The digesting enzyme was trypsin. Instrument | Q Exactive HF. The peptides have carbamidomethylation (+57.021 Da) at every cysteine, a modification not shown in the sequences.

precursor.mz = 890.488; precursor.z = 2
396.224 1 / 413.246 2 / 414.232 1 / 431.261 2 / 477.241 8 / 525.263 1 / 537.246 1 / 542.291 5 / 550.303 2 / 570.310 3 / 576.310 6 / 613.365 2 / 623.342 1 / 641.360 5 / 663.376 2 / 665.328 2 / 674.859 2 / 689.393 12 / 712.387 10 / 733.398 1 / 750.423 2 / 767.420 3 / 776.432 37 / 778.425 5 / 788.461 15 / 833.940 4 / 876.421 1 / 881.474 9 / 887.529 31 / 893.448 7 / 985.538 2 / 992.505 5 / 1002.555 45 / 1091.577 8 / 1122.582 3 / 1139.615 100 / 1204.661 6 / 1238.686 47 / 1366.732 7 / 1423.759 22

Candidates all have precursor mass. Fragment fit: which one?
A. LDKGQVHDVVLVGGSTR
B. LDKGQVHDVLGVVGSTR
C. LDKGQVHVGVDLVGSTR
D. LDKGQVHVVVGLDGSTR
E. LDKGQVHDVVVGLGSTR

The peptide is LDKGQVHDVVLVGGSTR (A). Matched b and y fragment ions: 22 for A, 17 for B, 13 for C, 13 for D and 19 for E.

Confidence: almost certain, 99%
Peak assignments:
m/z 1139.615: y11
m/z 1238.686: y12
m/z 1002.555: y10
m/z 776.432: y15^2+
m/z 887.529: y9
m/z 1423.759: y14
m/z 788.461: y8
m/z 689.393: y7
m/z 712.387: y14^2+
m/z 881.474: prec-H2O^2+
m/z 477.241: y5
m/z 1091.577: b10
m/z 1366.732: y13
m/z 893.448: b8
m/z 576.310: y6
m/z 1204.661: b11
m/z 542.291: b5
m/z 778.425: b7
m/z 641.360: b6
m/z 992.505: b9
m/z 833.940: y16^2+
m/z 570.310: y11^2+
m/z 1122.582: y11-NH3
m/z 767.420: y15-H2O^2+
m/z 750.423: a7
m/z 985.538: y10-NH3
m/z 613.365: a6
m/z 623.342: b6-H2O
m/z 876.421: b8-NH3
m/z 396.224: b4-H2O
m/z 414.232: b4
m/z 525.263: b5-NH3